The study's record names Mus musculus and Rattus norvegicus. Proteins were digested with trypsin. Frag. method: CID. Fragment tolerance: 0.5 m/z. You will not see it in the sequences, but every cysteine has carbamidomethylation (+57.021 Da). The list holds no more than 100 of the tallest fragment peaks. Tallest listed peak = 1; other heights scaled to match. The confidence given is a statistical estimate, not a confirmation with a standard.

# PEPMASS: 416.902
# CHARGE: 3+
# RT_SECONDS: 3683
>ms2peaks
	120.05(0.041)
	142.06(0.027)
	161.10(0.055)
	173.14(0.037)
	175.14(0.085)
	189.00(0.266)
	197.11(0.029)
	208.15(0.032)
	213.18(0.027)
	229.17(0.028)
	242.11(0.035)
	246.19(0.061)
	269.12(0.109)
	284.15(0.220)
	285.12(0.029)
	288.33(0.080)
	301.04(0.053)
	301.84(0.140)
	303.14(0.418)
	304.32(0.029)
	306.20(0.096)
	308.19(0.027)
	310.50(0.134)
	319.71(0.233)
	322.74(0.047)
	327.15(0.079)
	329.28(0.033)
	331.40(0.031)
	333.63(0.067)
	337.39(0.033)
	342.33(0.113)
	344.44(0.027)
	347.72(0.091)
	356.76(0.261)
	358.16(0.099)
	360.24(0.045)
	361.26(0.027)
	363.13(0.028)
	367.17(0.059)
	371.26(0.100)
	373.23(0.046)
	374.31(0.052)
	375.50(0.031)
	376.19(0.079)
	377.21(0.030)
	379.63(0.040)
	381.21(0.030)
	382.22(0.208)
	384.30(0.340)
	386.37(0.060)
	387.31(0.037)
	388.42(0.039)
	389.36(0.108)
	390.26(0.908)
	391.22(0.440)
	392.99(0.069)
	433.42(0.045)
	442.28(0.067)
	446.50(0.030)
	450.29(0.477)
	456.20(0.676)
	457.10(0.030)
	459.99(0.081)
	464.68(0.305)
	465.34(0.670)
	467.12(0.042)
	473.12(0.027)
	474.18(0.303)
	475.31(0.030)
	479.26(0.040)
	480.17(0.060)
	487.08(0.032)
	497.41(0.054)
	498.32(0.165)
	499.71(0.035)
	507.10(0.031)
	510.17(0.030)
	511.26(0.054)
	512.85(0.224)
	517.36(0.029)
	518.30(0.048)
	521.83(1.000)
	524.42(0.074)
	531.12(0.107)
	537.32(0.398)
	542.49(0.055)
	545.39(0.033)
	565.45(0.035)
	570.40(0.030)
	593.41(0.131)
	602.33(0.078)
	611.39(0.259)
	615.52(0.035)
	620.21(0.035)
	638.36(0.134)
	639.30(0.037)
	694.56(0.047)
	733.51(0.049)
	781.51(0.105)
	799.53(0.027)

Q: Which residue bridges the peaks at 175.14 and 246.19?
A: The match is alanine (A): gap 71.05, residue mass 71.04.

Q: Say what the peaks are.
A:
  175.14 y1
  246.19 y2
  303.14 y3
  450.29 y4
  537.32 y5
  269.12 y5++
  638.36 y6
  319.71 y6++
  531.12 y10++
  189.00 b2
  498.32 b5
  611.39 b6
  306.20 b6++
  356.76 b7++
  799.53 b8
  284.15 b3-H2O
  381.21 b4-H2O
  593.41 b6-H2O
  347.72 b7-H2O++
  781.51 b8-H2O
  464.68 b9-H2O++
  161.10 a2
  371.26 a4
  474.18 y9++ or b9++
  120.05 imm F
  639.30 y6 isotope

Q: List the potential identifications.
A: TSIPVLTSFGAR - 0.99

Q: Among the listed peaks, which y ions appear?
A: y1, y2, y3, y4, y5, y6 and y10.

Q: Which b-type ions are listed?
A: b2, b5, b6, b7 and b8.

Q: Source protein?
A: SRC kinase signaling inhibitor 1 (Srcin1, Q9QWI6, Mus musculus), residues 1233 to 1244; number of other genes with the same peptide: 1.

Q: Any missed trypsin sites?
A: Zero missed sites.